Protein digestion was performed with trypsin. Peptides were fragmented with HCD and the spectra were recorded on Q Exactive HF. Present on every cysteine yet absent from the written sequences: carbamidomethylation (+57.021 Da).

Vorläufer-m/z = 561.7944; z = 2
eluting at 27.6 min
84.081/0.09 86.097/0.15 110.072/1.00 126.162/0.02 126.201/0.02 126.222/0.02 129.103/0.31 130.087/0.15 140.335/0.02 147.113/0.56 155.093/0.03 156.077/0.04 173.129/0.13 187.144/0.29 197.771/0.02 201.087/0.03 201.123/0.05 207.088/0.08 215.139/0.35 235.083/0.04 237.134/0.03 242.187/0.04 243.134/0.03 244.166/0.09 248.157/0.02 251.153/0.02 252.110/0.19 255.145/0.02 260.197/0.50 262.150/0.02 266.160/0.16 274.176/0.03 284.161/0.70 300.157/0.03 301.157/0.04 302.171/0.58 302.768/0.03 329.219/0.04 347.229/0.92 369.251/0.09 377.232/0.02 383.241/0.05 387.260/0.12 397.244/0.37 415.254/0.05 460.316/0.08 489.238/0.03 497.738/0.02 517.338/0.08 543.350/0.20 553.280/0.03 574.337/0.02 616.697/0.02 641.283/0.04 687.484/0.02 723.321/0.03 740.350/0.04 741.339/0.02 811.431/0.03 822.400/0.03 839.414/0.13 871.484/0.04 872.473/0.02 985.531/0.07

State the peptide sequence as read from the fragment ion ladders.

With a charge of 2+, the precursor at m/z 561.7944 amounts to 1121.574 Da as a neutral molecule.

y series | from C-terminus | start H2O + H+ (19.018):
y1 147.113: +128.095 = K
y3 383.241: +236.128 = a mass that would fit H + V
y? 871.484: +488.243 = an unassigned stretch
y? 985.531: +114.047 = N
From the final y ion to the whole peptide (MH+): 137.05 = H

b series, read from the N-terminus, starting from a proton (1.007):
b2 252.110: +251.103 = a mass that would fit H + N
b? 641.283: +389.173 = an unassigned stretch
b? 740.350: +99.067 = V
b? 839.414: +99.064 = V
(MH+ - H2O) less the final b ion: 265.16 = a mass that would fit H + K

Joining the ladders at b 839.414 and y 147.113: 137.06 = H

Putting the steps together: HN{389.173}VVHK. This is not a full sequence.

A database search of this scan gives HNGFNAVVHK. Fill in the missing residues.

389.173 Da is GFNA, whose residues add up to 389.170.
The whole peptide comes to 1121.573 Da, against 1121.574 measured.

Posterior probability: 99%
Explained peaks: 84.081 [K-NH3 immonium]; 110.072 [H immonium]; 129.103 [y1-H2O]; 130.087 [y1-NH3]; 147.113 [y1]; 235.083 [b2-NH3]; 252.110 [b2]; 266.160 [y2-H2O]; 383.241 [y3]; 553.280 [parent-NH3²⁺]; 641.283 [b6]; 723.321 [b7-NH3]; 740.350 [b7]; 822.400 [b8-NH3]; 839.414 [b8]; 871.484 [y8]; 985.531 [y9]